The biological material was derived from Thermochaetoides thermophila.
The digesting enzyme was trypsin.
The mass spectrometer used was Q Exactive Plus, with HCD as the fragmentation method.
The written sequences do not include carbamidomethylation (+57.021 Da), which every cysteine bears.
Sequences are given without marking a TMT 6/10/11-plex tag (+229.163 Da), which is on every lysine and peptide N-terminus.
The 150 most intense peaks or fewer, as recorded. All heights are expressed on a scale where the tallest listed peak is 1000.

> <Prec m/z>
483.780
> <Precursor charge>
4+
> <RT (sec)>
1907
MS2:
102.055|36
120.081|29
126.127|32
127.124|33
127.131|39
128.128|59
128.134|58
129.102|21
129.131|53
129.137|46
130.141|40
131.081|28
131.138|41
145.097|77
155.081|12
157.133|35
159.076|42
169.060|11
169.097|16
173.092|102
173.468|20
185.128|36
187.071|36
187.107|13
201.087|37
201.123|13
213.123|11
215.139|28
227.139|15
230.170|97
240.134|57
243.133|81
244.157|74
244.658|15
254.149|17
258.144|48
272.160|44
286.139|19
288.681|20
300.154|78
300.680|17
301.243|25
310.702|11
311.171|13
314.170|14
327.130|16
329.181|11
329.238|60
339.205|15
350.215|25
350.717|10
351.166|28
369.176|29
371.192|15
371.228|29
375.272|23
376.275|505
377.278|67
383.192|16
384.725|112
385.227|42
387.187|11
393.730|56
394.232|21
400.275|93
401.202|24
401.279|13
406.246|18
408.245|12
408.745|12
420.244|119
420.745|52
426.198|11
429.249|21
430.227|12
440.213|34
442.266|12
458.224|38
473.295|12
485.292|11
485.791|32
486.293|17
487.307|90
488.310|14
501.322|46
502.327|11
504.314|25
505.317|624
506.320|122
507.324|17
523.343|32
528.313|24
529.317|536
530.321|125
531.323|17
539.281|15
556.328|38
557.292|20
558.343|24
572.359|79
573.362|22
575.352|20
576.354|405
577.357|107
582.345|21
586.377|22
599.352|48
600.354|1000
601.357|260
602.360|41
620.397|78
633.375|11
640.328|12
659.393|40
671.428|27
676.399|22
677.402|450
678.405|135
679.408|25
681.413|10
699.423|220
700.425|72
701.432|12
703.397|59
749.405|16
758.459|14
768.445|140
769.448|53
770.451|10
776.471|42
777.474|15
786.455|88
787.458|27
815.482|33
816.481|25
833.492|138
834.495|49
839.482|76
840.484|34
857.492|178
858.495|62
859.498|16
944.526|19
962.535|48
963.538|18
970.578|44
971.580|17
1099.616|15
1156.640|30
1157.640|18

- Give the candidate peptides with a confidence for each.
  VAEAVSALEGVTAEK (99%)

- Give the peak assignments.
  b4 600.354, y2 505.317, b3 529.317, y1 376.275, y4 677.402, y3 576.354, b4 isotope 601.357, b5 699.423, b7 857.492, b6-H2O 768.445, y6 833.492, y4 isotope 678.405, b3 isotope 530.321, y2 isotope 506.320, y3 isotope 577.357, TA internal 173.092, intact tag 230.170, b2 400.275, y2-H2O 487.307, b6 786.455, LE internal 243.133, a4 572.359, EAV internal 300.154, TA-CO internal 145.097, b7-H2O 839.482, y2-H2O++ 244.157, b5 isotope 700.425, y1 isotope 377.278, b7 isotope 858.495, b1 329.238, reporter ion 128.128, reporter ion 128.134, AVS-H2O internal 240.134, b6-H2O isotope 769.448, reporter ion 129.131, y6 isotope 834.495, y7 962.535, AVS internal 258.144, a3 501.322, reporter ion 129.137, b8 970.578, SAL internal 272.160, SA internal 159.076, y5 776.471, b4 2nd isotope 602.360, reporter ion 131.138, y4-H2O 659.393, reporter ion 130.141, reporter ion 127.131, AE internal 201.087, EG internal 187.071, AL internal 185.128, Imm-E 102.055, AL-CO internal 157.133, b7-H2O isotope 840.484, reporter ion 127.124, y6-H2O 815.482, reporter ion 126.127, b10 1156.640, VSAL internal 371.228, LE-CO internal 215.139, SA-CO internal 131.081, b6 isotope 787.458, a5 671.428, y4 2nd isotope 679.408, y6-H2O isotope 816.481, a1 301.243, y3-H2O 558.343, SALE internal 401.202, a4 isotope 573.362, b4-H2O 582.345, y3++ 288.681, y7-H2O 944.526, EGV internal 286.139, y7 isotope 963.538, b10 isotope 1157.640, b8 isotope 971.580, y2 2nd isotope 507.324, SAL-H2O internal 254.149, b3 2nd isotope 531.323, VS-H2O internal 169.097, b7 2nd isotope 859.498, y4++ 339.205, AEAV internal 371.192, y2-H2O++ isotope 244.658, y5 isotope 777.474, b9 1099.616, y2-H2O isotope 488.310, ALE internal 314.170, y5-H2O 758.459, b2 isotope 401.279, VT internal 201.123, VS internal 187.107, TA-H2O internal 155.081, y6-H2O++ 408.245, b5 2nd isotope 701.432, y6-H2O++ isotope 408.745, a3 isotope 502.327, EG-H2O internal 169.060, AVSA internal 329.181, EAVS internal 387.187, b5-H2O 681.413, b6-H2O 2nd isotope 770.451

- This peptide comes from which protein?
  Cytochrome b-c1 complex subunit 2, mitochondrial (CTHT_0007240, G0RYM7, Chaetomium thermophilum), residues 407 to 421.

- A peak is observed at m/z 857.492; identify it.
  m/z 857.492, ion b7, the first 7 residues (VAEAVSA), charge 1+.